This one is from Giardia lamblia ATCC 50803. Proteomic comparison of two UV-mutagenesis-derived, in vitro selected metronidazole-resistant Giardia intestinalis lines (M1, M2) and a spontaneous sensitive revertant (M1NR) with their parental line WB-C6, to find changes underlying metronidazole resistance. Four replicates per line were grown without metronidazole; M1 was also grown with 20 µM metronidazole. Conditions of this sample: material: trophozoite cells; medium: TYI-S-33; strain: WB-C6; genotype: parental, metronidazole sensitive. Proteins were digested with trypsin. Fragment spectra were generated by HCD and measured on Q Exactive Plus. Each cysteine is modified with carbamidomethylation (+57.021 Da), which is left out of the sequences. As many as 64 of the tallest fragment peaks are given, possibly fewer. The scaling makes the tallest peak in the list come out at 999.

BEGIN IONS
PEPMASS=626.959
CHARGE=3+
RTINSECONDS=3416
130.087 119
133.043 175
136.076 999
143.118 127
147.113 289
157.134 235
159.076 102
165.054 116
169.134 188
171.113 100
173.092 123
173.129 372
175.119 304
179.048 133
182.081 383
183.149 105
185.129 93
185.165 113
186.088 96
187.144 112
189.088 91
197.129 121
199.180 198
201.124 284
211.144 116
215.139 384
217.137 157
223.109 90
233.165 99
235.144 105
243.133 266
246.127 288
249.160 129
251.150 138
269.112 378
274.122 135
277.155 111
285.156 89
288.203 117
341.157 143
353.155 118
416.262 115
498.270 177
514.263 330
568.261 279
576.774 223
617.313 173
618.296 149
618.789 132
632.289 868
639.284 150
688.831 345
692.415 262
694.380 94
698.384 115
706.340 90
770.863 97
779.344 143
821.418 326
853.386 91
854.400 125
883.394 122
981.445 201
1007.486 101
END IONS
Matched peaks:
136.076: Y immonium
182.081: y1
269.112: y2
285.156: internal-VAN
568.261: b10^2
632.289: b11^2
639.284: b5
688.831: b12^2
Best candidate: TREDHPDVANQLYASY
Probability: 0.90
Elemental formula: C81H119N23O29
Calculated monoisotopic mass: 1877.8544 Da
Cleavages seen: 6 of 15
From protein: Vacuolar ATP synthase subunit B (GL50803_0012216, A8BPV3)
Organism: Giardia intestinalis
Measured neutral mass: 1877.855 Da
Peptide ends: one end was not made by the enzyme
Stretches of unproven order: T1-H5, P6-N10, Y13-A14